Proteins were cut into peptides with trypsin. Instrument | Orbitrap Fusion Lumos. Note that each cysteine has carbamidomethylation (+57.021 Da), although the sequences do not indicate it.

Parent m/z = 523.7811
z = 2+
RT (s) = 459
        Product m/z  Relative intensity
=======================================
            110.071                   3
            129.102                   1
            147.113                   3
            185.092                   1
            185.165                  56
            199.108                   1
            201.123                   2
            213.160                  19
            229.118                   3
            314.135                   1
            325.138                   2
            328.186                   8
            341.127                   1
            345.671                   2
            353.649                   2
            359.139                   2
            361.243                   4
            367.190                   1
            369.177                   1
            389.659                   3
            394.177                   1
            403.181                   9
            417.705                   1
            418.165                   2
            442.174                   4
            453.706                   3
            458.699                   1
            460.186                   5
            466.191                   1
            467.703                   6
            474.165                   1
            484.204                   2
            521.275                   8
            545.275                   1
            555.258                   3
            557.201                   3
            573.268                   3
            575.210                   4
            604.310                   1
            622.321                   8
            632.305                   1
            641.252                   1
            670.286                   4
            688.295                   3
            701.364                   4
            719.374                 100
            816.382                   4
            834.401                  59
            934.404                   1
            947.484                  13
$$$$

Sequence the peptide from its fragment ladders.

Charge 2+ and m/z 523.7811 put the neutral mass of the precursor at 1045.548 Da.

From a start of water plus a proton (19.018), the y ions read from the C-terminal end:
y1 147.113: +128.095 = K
y3 361.243: +214.130 = a mass that would fit L/I + T
y4 521.275: +160.032 = C(+57.02)
y5 622.321: +101.046 = T
y6 719.374: +97.053 = P
y7 834.401: +115.027 = D
y8 947.484: +113.083 = L/I
From the last y ion to the intact peptide (MH+): 99.07 = V

b series, reading in from the N-terminus, initial value a proton (1.007):
b2 213.160: +212.153 = a mass that would fit L/I + V
b3 328.186: +115.026 = D

What the steps support is VLDPTC[214.130 Da]K; they leave the rest open. Mass does not tell L from I, so L stands for either.

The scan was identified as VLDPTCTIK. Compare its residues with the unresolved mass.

214.130 = TI (calculated 214.132)
Its calculated mass is 1045.548 Da, and the precursor gives 1045.548.

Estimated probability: 99%
Peak annotations: y6 719.374, y7 834.401, a2 185.165, b2 213.160, y8 947.484, b3 328.186, y4 521.275, y5 622.321, int PTCT 460.186, y6-H2O 701.364, y3 361.243, int LD 229.118, int PTCTI 573.268, y1 147.113, int PTC 359.139, int LD-CO 201.123, y1-H2O 129.102, int PTC-H2O 341.127, y7++ 417.705, int PT 199.108, int DPT 314.135, y5-H2O 604.310, int DPTC 474.165